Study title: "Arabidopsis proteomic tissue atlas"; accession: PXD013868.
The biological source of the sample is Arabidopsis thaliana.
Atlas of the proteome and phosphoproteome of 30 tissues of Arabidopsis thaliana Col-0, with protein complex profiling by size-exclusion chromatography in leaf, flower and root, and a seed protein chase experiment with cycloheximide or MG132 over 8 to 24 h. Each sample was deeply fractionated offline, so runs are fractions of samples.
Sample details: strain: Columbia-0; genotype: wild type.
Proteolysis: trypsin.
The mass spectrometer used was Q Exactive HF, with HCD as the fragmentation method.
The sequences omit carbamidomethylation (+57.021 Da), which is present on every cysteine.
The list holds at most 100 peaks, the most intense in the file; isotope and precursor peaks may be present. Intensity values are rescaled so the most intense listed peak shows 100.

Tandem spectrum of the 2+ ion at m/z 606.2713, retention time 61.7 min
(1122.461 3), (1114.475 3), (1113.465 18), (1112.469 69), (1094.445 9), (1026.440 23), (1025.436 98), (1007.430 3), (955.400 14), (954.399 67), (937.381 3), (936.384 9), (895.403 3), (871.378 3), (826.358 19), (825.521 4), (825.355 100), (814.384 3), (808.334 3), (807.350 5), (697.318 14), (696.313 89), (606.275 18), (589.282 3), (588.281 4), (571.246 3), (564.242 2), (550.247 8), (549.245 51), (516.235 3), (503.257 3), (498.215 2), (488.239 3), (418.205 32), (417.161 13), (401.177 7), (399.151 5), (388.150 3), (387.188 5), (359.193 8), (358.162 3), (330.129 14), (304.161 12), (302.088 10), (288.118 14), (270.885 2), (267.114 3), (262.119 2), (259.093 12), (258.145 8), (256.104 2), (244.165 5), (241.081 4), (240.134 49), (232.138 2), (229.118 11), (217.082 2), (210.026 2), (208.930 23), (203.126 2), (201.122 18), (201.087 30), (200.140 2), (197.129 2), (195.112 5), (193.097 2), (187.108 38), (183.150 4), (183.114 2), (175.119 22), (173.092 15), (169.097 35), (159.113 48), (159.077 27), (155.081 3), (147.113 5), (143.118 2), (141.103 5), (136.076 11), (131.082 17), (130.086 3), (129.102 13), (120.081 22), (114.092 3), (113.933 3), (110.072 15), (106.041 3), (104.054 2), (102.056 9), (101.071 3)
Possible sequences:
1. VSAEEFMNER	0.99
Monoisotopic mass: 1210.5288 Da; Bond coverage: 9 of 9; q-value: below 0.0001
Identified fragments:
175.119 → y1
304.161 → y2
418.205 → y3
549.245 → y4
696.313 → y5
825.355 → y6
954.399 → y7
1025.436 → y8
1112.469 → y9
187.108 → b2
258.145 → b3
387.188 → b4
516.235 → b5
401.177 → y3-NH3
807.350 → y6-H2O
808.334 → y6-NH3
936.384 → y7-H2O
1007.430 → y8-H2O
169.097 → b2-H2O
240.134 → b3-H2O
498.215 → b5-H2O
159.113 → a2
359.193 → a4
488.239 → a5
606.275 → precursor²⁺
131.082 → int SA-CO
159.077 → int SA
173.092 → int AE-CO
201.087 → int AE
241.081 → int EE-H2O
259.093 → int EE
288.118 → int SAE
330.129 → int AEE
417.161 → int SAEE
102.056 → imm. E
104.054 → imm. M
120.081 → imm. F
550.247 → y4 isotope
697.318 → y5 isotope
826.358 → y6 isotope
937.381 → y7-H2O isotope
955.400 → y7 isotope
1026.440 → y8 isotope
1113.465 → y9 isotope
1114.475 → y9 2nd isotope